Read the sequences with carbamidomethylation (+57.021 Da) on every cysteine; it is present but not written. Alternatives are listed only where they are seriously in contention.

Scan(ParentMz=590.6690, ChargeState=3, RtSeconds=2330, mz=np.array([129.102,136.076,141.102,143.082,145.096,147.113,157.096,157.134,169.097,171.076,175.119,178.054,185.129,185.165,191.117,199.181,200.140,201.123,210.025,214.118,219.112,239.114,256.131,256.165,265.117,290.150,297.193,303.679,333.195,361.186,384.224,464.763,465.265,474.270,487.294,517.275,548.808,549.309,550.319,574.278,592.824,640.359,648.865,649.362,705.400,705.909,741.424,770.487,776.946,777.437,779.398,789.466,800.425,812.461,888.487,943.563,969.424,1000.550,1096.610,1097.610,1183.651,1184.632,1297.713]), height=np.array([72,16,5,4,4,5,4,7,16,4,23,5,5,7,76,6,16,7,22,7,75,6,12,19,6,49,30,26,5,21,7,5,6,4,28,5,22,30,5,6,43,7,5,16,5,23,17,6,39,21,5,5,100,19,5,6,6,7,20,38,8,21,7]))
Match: FAAAILSPAKPTDALQR
Reliability: 99%
Modifications: none
Formula: C80H132N22O23
Explained intensity: 55%
Cleavages seen: 10 of 16
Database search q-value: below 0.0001
Residues the ladder does not order: F1-A2, P8-A9, P11-D13, A14-Q16
Peak identities: y1 = 175.12, y4 = 487.29, y7 = 800.43, y8++ = 464.76, y10 = 1096.61, y10++ = 548.81, y11 = 1183.65, y12++ = 648.87, b2 = 219.11, b3 = 290.15, b4 = 361.19, b5 = 474.27, y12-NH3++ = 640.36, a2 = 191.12, internal PA-CO = 141.10, internal AA = 143.08, internal AI-CO = 157.13, internal PA = 169.10, internal AI = 185.13, internal AK = 200.14, internal LS = 201.12, internal AAA = 214.12, internal SPA = 256.13, internal AAI = 256.17, internal PAK = 297.19, internal SPAK = 384.22, y10++ 13C = 549.31

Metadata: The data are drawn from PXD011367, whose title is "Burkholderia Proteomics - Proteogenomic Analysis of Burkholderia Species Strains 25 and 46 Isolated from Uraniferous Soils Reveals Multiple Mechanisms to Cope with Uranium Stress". Sampled organism(s): Burkholderia sp. H5.7(2011). Two Burkholderia strains isolated from uranium-contaminated soil were grown in microcosms with or without uranyl nitrate to study how they cope with uranium stress. Cell proteomes from treated and untreated cultures at day 1, the time of maximum uranium depletion, were compared by label-free shotgun proteomics alongside genome sequencing. Cell pellets lysed in SDS buffer with freeze-thaw and bead beating; SDS-PAGE lanes cut into four sections, in-gel trypsin digestion; nanoLC C18 60 min gradient, Q Exactive HF data-dependent MS/MS; three technical replicates. Experimental condition: strain: SRS-46; genome: SAMN08567954; material: cells; treatment: untreated (no uranium); dose: 0 µM uranium; time: 1 day; medium: 4 M medium with 0.04% yeast extract. Peptides were generated by digestion with trypsin.